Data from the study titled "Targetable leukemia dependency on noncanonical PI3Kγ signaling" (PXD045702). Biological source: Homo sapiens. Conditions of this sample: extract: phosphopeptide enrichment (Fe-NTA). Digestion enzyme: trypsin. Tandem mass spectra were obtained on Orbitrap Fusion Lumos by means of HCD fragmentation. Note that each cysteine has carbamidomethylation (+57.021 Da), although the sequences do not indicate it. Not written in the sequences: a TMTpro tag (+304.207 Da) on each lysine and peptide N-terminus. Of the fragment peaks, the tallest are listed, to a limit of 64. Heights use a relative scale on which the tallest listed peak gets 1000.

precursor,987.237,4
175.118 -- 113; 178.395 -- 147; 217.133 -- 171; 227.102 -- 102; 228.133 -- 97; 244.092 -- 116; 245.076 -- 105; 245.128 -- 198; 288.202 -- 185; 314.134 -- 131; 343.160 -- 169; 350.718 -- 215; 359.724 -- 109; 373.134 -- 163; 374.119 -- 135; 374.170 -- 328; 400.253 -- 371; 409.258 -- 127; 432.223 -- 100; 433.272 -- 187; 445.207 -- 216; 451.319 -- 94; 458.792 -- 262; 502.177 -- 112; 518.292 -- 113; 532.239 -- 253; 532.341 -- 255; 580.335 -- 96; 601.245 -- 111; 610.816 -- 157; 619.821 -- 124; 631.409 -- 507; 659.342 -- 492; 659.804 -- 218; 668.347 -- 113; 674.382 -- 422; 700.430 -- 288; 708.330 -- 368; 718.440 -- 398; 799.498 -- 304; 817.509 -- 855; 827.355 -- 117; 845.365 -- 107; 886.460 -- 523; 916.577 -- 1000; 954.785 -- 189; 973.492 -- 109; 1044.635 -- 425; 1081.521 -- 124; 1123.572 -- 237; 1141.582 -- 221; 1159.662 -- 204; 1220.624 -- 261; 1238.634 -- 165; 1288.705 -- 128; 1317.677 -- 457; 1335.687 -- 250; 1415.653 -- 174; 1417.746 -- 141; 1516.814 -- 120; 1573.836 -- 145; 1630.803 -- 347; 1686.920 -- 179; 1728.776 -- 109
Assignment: QVVSVVQDEEVGLPFEASPESPPPAS(ph)PDGVTEIR (medium, 75%); alternatively QVVSVVQDEEVGLPFEASPES(ph)PPPASPDGVTEIR (very low, 20%)
Positional isomers that this scan does not fully resolve.
Protein: Protein Niban 2 (NIBAN2, Q96TA1); Protein positions: 621-654; Species: Homo sapiens
What each peak is (top candidate): b6 at 916.577, b5 at 817.509, y8 at 886.460, b3 at 631.409, y13-H3PO4^2 at 659.342, y13-H3PO4 at 1317.677, b7 at 1044.635, y6 at 674.382, b4 at 718.440, y13^2 at 708.330, y16-H3PO4 at 1630.803, PFE internal at 374.170, b5-H2O at 799.498, b4-H2O at 700.430, y12-H3PO4 at 1220.624, b2 at 532.341, PFEAS internal at 532.239, y11-H3PO4 at 1123.572, y12^2 at 659.804, PFEA internal at 445.207, b8 at 1159.662, PF internal at 245.128, b1 at 433.272, y2 at 288.202, b13 at 1686.920, y13 at 1415.653, PF-CO internal at 217.133, VQD internal at 343.160, QDE internal at 373.134, y12-H3PO4^2 at 610.816, b12 at 1573.836, b10 at 1417.746, DEE internal at 374.119, SPE internal at 314.134, b9 at 1288.705, y21-H3PO4^2 at 1081.521, b11 at 1516.814, QD internal at 244.092, y4 at 518.292, y1 at 175.118, QDEE internal at 502.177, y16 at 1728.776, DE internal at 245.076, PE internal at 227.102, VQ internal at 228.133